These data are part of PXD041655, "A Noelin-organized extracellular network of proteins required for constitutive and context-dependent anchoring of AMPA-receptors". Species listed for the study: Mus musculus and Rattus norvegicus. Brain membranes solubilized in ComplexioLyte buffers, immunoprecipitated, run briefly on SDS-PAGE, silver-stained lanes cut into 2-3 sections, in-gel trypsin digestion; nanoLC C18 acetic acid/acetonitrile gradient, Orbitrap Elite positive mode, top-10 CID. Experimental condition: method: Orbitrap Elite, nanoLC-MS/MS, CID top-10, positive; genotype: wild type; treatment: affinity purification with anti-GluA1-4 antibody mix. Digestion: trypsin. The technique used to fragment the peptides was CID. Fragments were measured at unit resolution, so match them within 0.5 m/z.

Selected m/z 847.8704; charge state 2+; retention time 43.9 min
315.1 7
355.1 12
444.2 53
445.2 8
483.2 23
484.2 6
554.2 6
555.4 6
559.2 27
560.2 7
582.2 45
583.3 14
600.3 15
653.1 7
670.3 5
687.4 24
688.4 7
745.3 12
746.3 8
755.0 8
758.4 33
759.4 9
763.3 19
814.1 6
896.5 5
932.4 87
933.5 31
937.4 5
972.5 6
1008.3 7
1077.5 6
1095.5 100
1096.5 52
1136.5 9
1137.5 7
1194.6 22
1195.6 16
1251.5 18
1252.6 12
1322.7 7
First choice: EGWQVYSSAQDPDGR - 99%
Modified residues: none | Molecular formula: C72H103N21O27 | Calculated monoisotopic mass: 1693.7332 Da | Error: -4.1 ppm | Matched intensity: 91% | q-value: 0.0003 | Order taken from the database: E1-G2, P12-R15
Assigned peaks: 355.1 b3-H2O | 444.2 y4 | 445.2 y4 iso1 | 483.2 b4-H2O | 559.2 y5 | 560.2 y5 iso1 | 582.2 b5-H2O | 600.3 b5 | 670.3 y6-NH3 | 687.4 y6 | 688.4 y6 iso1 | 745.3 b6-H2O | 755.0 y13²⁺ | 758.4 y7 | 759.4 y7 iso1 | 763.3 b6 | 932.4 y9 | 933.5 y9 iso1 | 937.4 b8 | 1008.3 b9 | 1077.5 y10-H2O | 1095.5 y10 | 1096.5 y10 iso1 | 1136.5 b10 | 1137.5 b10 iso1 | 1194.6 y11 | 1195.6 y11 iso1 | 1251.5 b11 | 1252.6 b11 iso1 | 1322.7 y12